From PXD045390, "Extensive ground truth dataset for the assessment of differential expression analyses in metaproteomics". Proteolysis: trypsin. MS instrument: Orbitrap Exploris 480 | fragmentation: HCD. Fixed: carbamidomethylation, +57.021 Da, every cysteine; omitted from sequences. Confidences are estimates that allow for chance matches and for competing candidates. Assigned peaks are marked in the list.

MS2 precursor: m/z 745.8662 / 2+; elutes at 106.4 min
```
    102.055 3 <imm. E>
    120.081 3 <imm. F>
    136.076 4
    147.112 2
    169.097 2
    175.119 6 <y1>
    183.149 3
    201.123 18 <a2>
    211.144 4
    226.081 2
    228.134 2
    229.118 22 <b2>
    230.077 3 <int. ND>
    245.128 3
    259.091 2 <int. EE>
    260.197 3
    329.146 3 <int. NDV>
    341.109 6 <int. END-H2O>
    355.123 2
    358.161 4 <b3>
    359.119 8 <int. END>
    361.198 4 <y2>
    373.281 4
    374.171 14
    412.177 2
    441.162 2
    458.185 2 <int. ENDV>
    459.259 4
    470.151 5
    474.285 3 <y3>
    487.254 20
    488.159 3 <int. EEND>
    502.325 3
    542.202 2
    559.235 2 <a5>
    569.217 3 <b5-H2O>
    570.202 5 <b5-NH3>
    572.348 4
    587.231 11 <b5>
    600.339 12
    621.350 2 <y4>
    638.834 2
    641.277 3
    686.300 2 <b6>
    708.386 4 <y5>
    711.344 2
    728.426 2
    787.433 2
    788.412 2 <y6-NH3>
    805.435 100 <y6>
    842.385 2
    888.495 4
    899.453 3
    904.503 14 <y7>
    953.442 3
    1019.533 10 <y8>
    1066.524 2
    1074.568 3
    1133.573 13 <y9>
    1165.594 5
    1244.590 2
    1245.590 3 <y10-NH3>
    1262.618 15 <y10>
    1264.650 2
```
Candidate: VEENDVPSFLWR (0.99)
Elemental formula: C68H99N17O21 | Calculated mass: 1489.7201 Da | Precursor mass error: -1.5 ppm | Share of listed intensity explained: 67% | Backbone bonds with an ion: 10 of 11